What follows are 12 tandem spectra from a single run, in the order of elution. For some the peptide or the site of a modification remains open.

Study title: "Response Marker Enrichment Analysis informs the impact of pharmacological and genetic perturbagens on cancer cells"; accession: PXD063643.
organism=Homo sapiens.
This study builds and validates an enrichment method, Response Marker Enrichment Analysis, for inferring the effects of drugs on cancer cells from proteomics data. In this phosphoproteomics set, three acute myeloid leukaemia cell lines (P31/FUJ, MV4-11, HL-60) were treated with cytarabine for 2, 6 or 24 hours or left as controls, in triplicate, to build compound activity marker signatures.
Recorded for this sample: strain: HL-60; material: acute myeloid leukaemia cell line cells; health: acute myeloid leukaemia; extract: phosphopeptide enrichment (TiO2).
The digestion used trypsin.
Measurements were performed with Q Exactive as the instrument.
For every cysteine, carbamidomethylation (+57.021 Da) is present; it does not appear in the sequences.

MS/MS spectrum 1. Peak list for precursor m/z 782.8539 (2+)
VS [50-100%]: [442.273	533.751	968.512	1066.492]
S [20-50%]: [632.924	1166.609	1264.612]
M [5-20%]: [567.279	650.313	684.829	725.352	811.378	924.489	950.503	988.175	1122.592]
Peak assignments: 442.273 y4; 533.751 y10^2; 811.378 y7; 968.512 y10-H3PO4; 1066.492 y10; 1166.609 y12-H3PO4; 1264.612 y12
Ranking:
- NDAPTPGTSTT(ph)PGLR (prob. 0.60)
- NDAPTPGTS(ph)TTPGLR (prob. 0.20)
- NDAPTPGTST(ph)TPGLR (prob. 0.10)

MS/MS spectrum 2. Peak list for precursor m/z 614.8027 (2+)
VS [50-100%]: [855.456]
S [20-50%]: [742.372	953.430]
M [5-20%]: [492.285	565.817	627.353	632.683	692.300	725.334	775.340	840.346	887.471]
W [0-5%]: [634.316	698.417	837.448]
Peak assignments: 492.285 y9-H3PO4^2; 565.817 precursor-H3PO4^2; 627.353 y6-H3PO4; 725.334 y6; 742.372 y7-H3PO4; 840.346 y7; 855.456 y8-H3PO4; 887.471 b8-H3PO4; 953.430 y8
Ranking:
- FKIDSNIS(ph)PK (prob. 0.75)
- FKIDS(ph)NISPK (prob. 0.25)

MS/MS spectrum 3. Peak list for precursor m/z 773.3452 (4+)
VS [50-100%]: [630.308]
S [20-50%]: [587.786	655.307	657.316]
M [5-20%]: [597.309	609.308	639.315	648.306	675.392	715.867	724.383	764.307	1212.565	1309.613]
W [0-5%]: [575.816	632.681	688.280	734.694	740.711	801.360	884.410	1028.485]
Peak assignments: 648.306 b13-H2O^2; 655.307 y11^2; 657.316 b13^2; 688.280 y5; 801.360 y6; 1028.485 y8; 1212.565 y10; 1309.613 y11
Ranking:
- STLESEKPGSPEAAETS(ph)PPSNIIDHCEK (prob. 0.30)
- STLESEKPGS(ph)PEAAETSPPSNIIDHCEK (prob. 0.15)

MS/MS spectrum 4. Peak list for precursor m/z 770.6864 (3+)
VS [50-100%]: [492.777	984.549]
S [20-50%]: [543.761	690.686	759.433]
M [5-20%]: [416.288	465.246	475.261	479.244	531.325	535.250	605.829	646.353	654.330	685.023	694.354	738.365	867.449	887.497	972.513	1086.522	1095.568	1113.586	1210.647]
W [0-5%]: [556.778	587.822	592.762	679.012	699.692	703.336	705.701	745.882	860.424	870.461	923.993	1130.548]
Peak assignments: 492.777 y8^2; 531.325 y4; 605.829 y10^2; 646.353 y5; 745.882 y13-H3PO4^2; 759.433 y6; 867.449 y15-H3PO4^2; 870.461 y7-NH3; 887.497 y7; 923.993 y16-H3PO4^2; 972.513 y17-H3PO4^2; 984.549 y8; 1095.568 y9-H2O; 1113.586 y9; 1210.647 y10
Ranking:
- TS(ph)PLKDNPS(ph)PEPQLDDIKR (prob. 0.85)
- T(ph)SPLKDNPS(ph)PEPQLDDIKR (prob. 0.15)
Modifications: phosphorylation on S2 and phosphorylation on S9

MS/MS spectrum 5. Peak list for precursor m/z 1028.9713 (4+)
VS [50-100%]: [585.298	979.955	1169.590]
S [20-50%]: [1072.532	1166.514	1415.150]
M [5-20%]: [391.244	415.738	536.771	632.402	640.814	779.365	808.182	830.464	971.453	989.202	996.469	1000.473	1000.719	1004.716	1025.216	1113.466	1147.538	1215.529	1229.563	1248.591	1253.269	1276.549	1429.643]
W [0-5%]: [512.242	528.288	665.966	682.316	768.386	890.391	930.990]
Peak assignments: 536.771 y8^2; 585.298 y9^2; 640.814 y10-H2O^2; 768.386 b7-NH3; 779.365 int. PPFYHH; 1072.532 y8; 1113.466 b10-NH3; 1166.514 y19-H3PO4^2; 1169.590 y9; 1229.563 b11
Ranking:
- QIAQSKEDDDVIVNKPHVS(ph)DEEEEEPPFYHHPFK (prob. 0.60)

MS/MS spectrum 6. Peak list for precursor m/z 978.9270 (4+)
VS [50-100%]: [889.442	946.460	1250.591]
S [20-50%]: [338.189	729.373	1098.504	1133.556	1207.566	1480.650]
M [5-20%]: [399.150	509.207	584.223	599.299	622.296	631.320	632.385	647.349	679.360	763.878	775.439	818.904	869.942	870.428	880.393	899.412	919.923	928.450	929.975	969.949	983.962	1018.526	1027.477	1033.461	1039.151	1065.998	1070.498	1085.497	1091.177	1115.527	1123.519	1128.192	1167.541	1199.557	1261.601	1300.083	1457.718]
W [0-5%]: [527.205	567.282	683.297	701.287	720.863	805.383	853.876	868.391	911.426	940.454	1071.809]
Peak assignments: 399.150 b4-H2O; 527.205 b5-H2O; 567.282 y10^2; 584.223 b6-H2O; 622.296 y11-H2O^2; 631.320 y11^2; 647.349 y6; 683.297 b7-H2O; 701.287 b13^2; 720.863 y13-NH3^2; 729.373 y13^2; 763.878 y14-H3PO4^2; 775.439 y7; 868.391 y15-NH3^2; 911.426 y16-H2O^2; 928.450 y17-H3PO4^2; 1018.526 y9; 1065.998 y19-H3PO4^2; 1115.527 y10-H2O; 1123.519 y30^3; 1133.556 y10; 1207.566 y22-H3PO4^2; 1261.601 y11; 1300.083 y23^2; 1457.718 y13; 1480.650 b14-H2O
Ranking:
- EGETQGVAFEHESPADFQNSQS(ph)PVQDQDKSQLSGR (prob. 0.80)
- EGETQGVAFEHESPADFQNS(ph)QSPVQDQDKSQLSGR (prob. 0.05)

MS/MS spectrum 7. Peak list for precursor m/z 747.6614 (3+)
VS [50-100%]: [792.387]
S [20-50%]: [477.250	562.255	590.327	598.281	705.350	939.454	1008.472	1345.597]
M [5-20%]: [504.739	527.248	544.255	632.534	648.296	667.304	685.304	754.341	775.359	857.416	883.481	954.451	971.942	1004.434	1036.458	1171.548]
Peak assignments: 504.739 y9-H3PO4^2; 527.248 int. PPSSSA; 590.327 y5; 705.350 y6; 775.359 y7-NH3; 792.387 y7; 939.454 y8; 954.451 b11-H2O; 971.942 y19-H3PO4^2; 1008.472 y9-H3PO4; 1171.548 y10-H3PO4; 1345.597 y12-H3PO4
Ranking:
- LSPPSSSAASSYS(ph)FSDLNSTR (prob. 0.85)
Modifications: phosphorylation on S13

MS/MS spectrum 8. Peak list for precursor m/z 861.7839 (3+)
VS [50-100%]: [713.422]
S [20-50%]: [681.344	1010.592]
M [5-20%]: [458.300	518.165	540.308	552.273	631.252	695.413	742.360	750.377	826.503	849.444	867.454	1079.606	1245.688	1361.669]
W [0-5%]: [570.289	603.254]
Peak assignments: 458.300 y4; 540.308 y11-H3PO4^2; 570.289 int. PTGQSV; 681.344 y13^2; 695.413 y7-H2O; 713.422 y7; 826.503 y8; 1010.592 y10; 1079.606 y11-H3PO4; 1361.669 y13
Ranking:
- IEIPVTPTGQSVPSS(ph)PSIPGTPTLK (prob. 0.85)
Modifications: phosphorylation on S15

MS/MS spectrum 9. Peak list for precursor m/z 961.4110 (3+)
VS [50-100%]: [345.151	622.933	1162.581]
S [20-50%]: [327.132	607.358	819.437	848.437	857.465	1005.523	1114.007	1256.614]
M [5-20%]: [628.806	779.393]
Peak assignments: 607.358 y5; 628.806 y10^2; 819.437 y7; 1005.523 y8; 1114.007 y18^2; 1256.614 y10
Ranking:
- S(ph)CNITECQDPDLLHNWPDAFTLR (prob. 0.45)
- SCNIT(ph)ECQDPDLLHNWPDAFTLR (prob. 0.15)

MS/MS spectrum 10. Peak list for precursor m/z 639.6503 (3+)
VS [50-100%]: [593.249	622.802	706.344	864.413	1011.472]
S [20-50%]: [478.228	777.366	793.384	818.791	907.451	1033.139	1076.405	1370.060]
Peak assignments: 478.228 y4; 593.249 y5; 706.344 y6; 777.366 y7; 793.384 b7; 864.413 y8; 1011.472 y9
Ranking:
- KS(ph)PLSSILFSALDSDTR (prob. 0.65)
- KSPLS(ph)SILFSALDSDTR (prob. 0.15)
- KSPLSS(ph)ILFSALDSDTR (prob. 0.10)

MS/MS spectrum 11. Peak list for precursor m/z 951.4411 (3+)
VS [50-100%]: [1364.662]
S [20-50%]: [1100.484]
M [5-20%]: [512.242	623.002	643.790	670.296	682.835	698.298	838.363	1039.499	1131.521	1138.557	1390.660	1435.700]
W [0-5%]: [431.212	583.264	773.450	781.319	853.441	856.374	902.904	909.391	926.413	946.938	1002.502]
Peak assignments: 512.242 y4; 583.264 y5; 643.790 b10^2; 670.296 y6; 682.835 y12^2; 698.298 b5; 781.319 y7-NH3; 838.363 b7-H2O; 856.374 b7; 909.391 y8-NH3; 926.413 y8; 1002.502 b9-H3PO4; 1039.499 y9; 1100.484 b9; 1138.557 y10; 1364.662 y12; 1390.660 b12-H3PO4; 1435.700 y13
Ranking:
- RNT(ph)FVGTPFWMAPEVIQQSAYDSK (prob. 0.90)
- RNTFVGT(ph)PFWMAPEVIQQSAYDSK (prob. 0.05)
Modifications: phosphorylation on T3

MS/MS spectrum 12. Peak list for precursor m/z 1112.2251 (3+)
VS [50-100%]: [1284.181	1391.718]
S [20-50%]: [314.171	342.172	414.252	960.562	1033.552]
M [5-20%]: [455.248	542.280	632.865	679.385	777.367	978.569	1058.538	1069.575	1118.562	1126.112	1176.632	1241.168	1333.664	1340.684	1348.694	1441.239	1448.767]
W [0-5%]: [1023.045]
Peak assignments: 314.171 a3; 342.172 b3; 414.252 y4; 455.248 b4; 542.280 b5; 679.385 y7-H3PO4; 777.367 y7; 960.562 y10-H3PO4; 1033.552 y20-H3PO4^2; 1058.538 y10; 1284.181 y25-H3PO4^2; 1391.718 y27-H3PO4^2
Ranking:
- (ac)-ADILSQSETLASQDLSGDFKKPALPVS(ph)PAAR (prob. 0.90)
Modifications: acetylation on the N-terminus and phosphorylation on S27